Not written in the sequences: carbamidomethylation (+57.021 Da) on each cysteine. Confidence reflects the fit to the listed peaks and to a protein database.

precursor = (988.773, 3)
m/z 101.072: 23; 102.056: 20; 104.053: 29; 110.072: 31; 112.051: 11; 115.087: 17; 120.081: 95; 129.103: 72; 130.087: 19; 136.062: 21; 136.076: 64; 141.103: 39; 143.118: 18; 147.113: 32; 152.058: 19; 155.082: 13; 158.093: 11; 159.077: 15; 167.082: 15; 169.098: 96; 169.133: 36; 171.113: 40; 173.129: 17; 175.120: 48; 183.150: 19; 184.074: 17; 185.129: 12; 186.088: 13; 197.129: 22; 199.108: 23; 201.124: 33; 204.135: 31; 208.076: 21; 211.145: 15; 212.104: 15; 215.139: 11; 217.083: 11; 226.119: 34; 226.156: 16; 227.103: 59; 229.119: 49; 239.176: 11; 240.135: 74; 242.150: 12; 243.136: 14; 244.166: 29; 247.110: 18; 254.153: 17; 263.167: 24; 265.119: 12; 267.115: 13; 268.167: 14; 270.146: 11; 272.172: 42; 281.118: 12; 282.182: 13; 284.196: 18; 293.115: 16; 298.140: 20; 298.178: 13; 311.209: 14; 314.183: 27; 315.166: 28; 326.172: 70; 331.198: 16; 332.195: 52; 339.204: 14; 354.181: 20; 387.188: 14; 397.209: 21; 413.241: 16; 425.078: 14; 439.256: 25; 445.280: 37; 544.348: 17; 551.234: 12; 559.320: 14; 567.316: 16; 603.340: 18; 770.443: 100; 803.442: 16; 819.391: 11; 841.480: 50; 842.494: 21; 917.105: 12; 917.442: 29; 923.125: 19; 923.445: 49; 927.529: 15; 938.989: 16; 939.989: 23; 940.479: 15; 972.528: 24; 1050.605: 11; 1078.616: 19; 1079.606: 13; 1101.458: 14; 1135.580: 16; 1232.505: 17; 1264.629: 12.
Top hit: VAIES(+79.97)EECNSMLGTVEYMAPEVIQGK
P(correct): 90%
Could also be: VAIESEECNS(+79.97)MLGTVEYMAPEVIQGK (prob. 5%); VAIESEECNSMLGT(+79.97)VEYMAPEVIQGK (prob. 5%)
These differ only in where the modification sits.
PTMs: phosphorylation on S5; Monoisotopic mass: 2963.3004 Da; Protein: Serine/threonine-protein kinase psk1 (stk-11, V5IPI0); Taxon: Neurospora crassa; Measured neutral mass: 2963.297 Da; Stretches of unproven order: V1-A2, S5-V15, P20-E21
Assignments, assuming the first: Imm-Q = 101.072 | Imm-E = 102.056 | Imm-M = 104.053 | y1-H2O = 129.103 | y1-NH3 = 130.087 | Imm-Y = 136.076 | a2 = 143.118 | y1 = 147.113 | b2 = 171.113 | y2 = 204.135 | b3 = 284.196 | internal-APE = 298.140 | y3-H2O = 314.183 | y3-NH3 = 315.166 | internal-PEV = 326.172 | y3 = 332.195 | internal-GTVE = 387.188 | internal-APEV = 397.209 | b4 = 413.241 | internal-PEVI = 439.256 | y4 = 445.280 | y5 = 544.348 | internal-PEVIQ = 567.316 | y7 = 770.443 | y8 = 841.480 | y9 = 972.528 | b10-H3PO4 = 1101.458 | y10 = 1135.580 | b11-H3PO4 = 1232.505 | y11 = 1264.629

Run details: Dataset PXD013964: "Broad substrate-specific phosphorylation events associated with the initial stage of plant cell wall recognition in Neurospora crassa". Sample organism: Neurospora crassa. Recorded for this sample: strain: FGSC 2489; genotype: wild type; medium: Vogel's salts, pre-grown on 2% sucrose; treatment: D-galacturonic acid + L-rhamnose; dose: 1 mM each; time: 2 minute; extract: IMAC phosphopeptide enrichment. Proteins were subjected to digestion with trypsin. Analysis was carried out on Q Exactive.